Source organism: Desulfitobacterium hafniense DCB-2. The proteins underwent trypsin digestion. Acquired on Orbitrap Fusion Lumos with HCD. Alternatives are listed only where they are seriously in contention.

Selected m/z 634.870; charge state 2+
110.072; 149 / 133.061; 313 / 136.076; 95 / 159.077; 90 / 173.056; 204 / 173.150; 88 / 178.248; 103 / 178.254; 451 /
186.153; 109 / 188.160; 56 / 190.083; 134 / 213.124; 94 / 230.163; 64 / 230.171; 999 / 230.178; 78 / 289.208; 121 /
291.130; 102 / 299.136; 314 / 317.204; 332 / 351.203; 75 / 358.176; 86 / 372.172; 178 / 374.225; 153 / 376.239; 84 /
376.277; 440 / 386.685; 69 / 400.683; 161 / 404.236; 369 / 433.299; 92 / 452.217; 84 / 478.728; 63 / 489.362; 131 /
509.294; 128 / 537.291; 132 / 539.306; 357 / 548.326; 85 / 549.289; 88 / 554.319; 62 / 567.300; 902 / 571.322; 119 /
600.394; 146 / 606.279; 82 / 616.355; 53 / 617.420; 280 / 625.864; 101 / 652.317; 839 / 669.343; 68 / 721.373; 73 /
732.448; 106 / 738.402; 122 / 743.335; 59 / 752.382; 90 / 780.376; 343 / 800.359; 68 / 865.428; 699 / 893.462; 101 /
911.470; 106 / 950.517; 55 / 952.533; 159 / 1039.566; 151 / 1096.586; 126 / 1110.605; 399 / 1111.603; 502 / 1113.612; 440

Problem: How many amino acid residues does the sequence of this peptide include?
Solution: Its length is 7 residues.

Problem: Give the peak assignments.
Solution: 376.277 -> y1 +K(+229.16); 489.362 -> y2 +L; 617.420 -> y3 +Q; 732.448 -> y4 +D; 952.533 -> y6 +GY; 317.204 -> b1 +(+229.16)-S; 374.225 -> b2 +G; 537.291 -> b3 +Y; 652.317 -> b4 +D; 780.376 -> b5 +Q; 893.462 -> b6 +L; 600.394 -> y3-NH3; 289.208 -> a1; 509.294 -> a3; 752.382 -> a5; 625.864 -> precursor-H2O 2+; 136.076 -> imm Y; 230.171 -> intact tag

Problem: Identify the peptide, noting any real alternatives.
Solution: (+229.16)-SGYDQLK(+229.16) [confident]

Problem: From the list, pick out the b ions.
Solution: b1, b2, b3, b4, b5 and b6.